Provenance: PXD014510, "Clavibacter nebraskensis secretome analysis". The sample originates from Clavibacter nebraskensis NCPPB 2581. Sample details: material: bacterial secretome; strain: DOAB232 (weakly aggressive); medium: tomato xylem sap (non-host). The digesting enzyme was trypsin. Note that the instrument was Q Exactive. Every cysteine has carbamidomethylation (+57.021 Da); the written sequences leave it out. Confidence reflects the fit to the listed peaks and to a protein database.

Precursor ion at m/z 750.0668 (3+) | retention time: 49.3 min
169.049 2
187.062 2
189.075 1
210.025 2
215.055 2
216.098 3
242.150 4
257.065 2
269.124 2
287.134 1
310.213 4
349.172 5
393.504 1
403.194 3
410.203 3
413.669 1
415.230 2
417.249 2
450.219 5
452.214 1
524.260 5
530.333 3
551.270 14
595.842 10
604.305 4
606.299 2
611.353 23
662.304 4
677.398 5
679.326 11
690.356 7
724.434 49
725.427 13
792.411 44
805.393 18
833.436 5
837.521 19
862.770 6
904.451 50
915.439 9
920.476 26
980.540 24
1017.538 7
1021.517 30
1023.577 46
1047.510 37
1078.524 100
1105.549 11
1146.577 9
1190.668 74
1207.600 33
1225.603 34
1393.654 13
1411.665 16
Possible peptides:
1. KNTAPVLLGEFGTQLQTTSDK 0.99
Monoisotopic mass: 2247.1747 Da
Mass error: +1.7 ppm
Organism: Clavibacter nebraskensis
Observed mass: 2247.179 Da
Residues whose order the peaks leave open: K1-A4, P5-V6, G9-E10, S19-K21
Peaks accounted for: y10 at 1078.52; b7 at 724.43; b10 at 1023.58; y7 at 792.41; y11 at 1225.60; y11-H2O at 1207.60; y9 at 1021.52; y8 at 920.48; b6 at 611.35; b8 at 837.52; y13 at 1411.67; y5 at 551.27; y13-H2O at 1393.65; y6 at 679.33; y4 at 450.22; y3 at 349.17; y11-H2O 2+ at 604.31; int QL at 242.15; int PVL at 310.21; y6-NH3 at 662.30; int NT at 216.10; b4 at 415.23; int NTA-H2O at 269.12; int NTA at 287.13